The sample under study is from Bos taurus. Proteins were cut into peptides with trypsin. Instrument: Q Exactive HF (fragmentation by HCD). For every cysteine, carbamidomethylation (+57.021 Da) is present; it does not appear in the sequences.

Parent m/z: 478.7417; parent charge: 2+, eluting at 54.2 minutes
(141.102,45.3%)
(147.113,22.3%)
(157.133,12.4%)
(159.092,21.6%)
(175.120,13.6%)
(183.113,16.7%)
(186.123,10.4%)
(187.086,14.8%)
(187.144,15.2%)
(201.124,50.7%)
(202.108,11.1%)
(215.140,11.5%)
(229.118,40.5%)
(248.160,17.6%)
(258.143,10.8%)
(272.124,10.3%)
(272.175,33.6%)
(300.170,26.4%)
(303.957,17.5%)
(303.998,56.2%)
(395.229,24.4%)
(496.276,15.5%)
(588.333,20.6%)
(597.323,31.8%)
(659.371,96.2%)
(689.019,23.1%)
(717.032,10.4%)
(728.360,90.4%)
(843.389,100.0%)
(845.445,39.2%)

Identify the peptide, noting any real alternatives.
IDMTTFTK, 0.99

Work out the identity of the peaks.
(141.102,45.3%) ?
(147.113,22.3%) y(1)+
(157.133,12.4%) ?
(159.092,21.6%) ?
(175.120,13.6%) ?
(183.113,16.7%) ?
(186.123,10.4%) ?
(187.086,14.8%) ?
(187.144,15.2%) ?
(201.124,50.7%) a(2)+
(202.108,11.1%) ?
(215.140,11.5%) ?
(229.118,40.5%) b(2)+
(248.160,17.6%) y(2)+
(258.143,10.8%) ?
(272.124,10.3%) ?
(272.175,33.6%) ?
(300.170,26.4%) ?
(303.957,17.5%) ?
(303.998,56.2%) ?
(395.229,24.4%) y(3)+
(496.276,15.5%) y(4)+
(588.333,20.6%) ?
(597.323,31.8%) y(5)+
(659.371,96.2%) ?
(689.019,23.1%) ?
(717.032,10.4%) ?
(728.360,90.4%) y(6)+
(843.389,100.0%) y(7)+
(845.445,39.2%) ?

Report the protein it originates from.
Delta like non-canonical Notch ligand 1 (DLK1, A0AAF6DLJ8), residues 296 to 303.

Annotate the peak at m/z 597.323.
The ion y(5)+ gives the peak at m/z 597.323; it corresponds to the last 5 residues (TTFTK), charge 1+.